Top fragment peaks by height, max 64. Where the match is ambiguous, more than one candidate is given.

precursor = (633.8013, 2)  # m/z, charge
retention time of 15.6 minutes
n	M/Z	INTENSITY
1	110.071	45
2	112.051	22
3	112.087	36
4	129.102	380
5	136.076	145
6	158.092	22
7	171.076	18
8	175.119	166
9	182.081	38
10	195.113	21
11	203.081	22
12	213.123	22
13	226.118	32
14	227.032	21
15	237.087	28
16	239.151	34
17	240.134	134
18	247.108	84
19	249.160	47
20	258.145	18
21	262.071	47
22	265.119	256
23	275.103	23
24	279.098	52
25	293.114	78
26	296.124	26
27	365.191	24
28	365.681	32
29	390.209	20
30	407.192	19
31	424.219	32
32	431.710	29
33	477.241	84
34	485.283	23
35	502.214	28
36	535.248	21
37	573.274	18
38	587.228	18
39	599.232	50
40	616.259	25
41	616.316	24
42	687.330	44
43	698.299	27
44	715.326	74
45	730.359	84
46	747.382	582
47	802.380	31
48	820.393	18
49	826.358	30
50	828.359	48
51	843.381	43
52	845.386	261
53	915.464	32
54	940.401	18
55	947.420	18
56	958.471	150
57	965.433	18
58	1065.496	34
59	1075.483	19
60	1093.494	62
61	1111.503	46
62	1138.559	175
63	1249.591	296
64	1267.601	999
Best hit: KEEDNVQKNY
ID confidence: 0.99
Modified residues: none | Precursor mass error: -0.6 ppm | Backbone bonds with an ion: 7 of 9 | Protein: Protein EFR3 homolog A (EFR3A, Q14156) | Position in protein: 539-548 | Neutral mass: 1265.588 Da
What each peak is: 136.076 [immonium Y]; 240.134 [b2-H2O]; 477.241 [b8-H2O++]; 715.326 [b6]; 279.098 [y2-NH3]; 599.232 [b5-NH3]; 687.330 [a6]; 843.381 [b7]; 182.081 [y1]; 424.219 [y3]; 826.358 [b7-NH3]; 431.710 [y7-H2O++]; 502.214 [b4]; 698.299 [b6-NH3]; 296.124 [y2]; 616.259 [b5]; 535.248 [y4-NH3]; 407.192 [y3-NH3]; 258.145 [b2]
Probable co-eluting peptide: EYIDNRSSQR, 2+, precursor 634.30. Ions: 175.119 [y1]; 293.114 [b2]; 390.209 [y3]; 747.382 [y6]; 965.433 [b8]; 1093.494 [b9]; 1138.559 [y9]

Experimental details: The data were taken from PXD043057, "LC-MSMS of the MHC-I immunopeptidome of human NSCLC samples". Species of origin: Homo sapiens. These are peptides measured without any protease digest. The experiment used orbitrap as its mass spectrometer.